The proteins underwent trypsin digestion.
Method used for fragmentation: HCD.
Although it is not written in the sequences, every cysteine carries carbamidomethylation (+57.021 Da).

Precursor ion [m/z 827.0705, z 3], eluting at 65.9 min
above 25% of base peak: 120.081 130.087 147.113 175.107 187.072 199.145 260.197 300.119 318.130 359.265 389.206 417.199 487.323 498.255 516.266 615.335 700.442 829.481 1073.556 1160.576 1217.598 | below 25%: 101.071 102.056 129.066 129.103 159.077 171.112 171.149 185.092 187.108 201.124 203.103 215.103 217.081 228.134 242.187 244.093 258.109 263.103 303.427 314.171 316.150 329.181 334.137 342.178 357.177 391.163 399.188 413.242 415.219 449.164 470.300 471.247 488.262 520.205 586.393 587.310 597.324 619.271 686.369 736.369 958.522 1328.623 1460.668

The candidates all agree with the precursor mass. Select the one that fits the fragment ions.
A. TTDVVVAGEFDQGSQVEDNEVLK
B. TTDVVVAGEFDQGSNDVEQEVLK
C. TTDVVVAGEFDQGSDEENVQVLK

TTDVVVAGEFDQGSDEENVQVLK (C).

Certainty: very strong, 99%
Peaks accounted for: y1 = 147.113, y2 = 260.197, y3 = 359.265, y4 = 487.323, y5 = 586.393, y6 = 700.442, y7 = 829.481, y8 = 958.522, y9 = 1073.556, y10 = 1160.576, y11 = 1217.598, b2 = 203.103, b3 = 318.130, b4 = 417.199, b5 = 516.266, b6 = 615.335, b7 = 686.369, y1-H2O = 129.103, y1-NH3 = 130.087, y2-H2O = 242.187, y4-NH3 = 470.300, y8-NH3(2+) = 471.247, y12-NH3 = 1328.623, b2-H2O = 185.092, b3-H2O = 300.119, b4-H2O = 399.188, b5-H2O = 498.255, b6-H2O = 597.324, a2 = 175.107, a4 = 389.206, int. AG = 129.066, int. GE-CO = 159.077, int. VA = 171.112, int. VV-CO = 171.149, int. GE = 187.072, int. DV-CO = 187.108, int. VV = 199.145, int. DV = 215.103, int. TD = 217.081, int. VQ = 228.134, int. DQ = 244.093, int. AGE = 258.109, int. FD = 263.103, int. DVV = 314.171, int. TDV = 316.150, int. GEF = 334.137, int. NVQ = 342.178, int. VAGE = 357.177, int. FDQ = 391.163, int. DVVV = 413.242, int. TDVV = 415.219, int. GEFD = 449.164, int. EFDQ = 520.205, imm(Q) = 101.071, imm(E) = 102.056, imm(F) = 120.081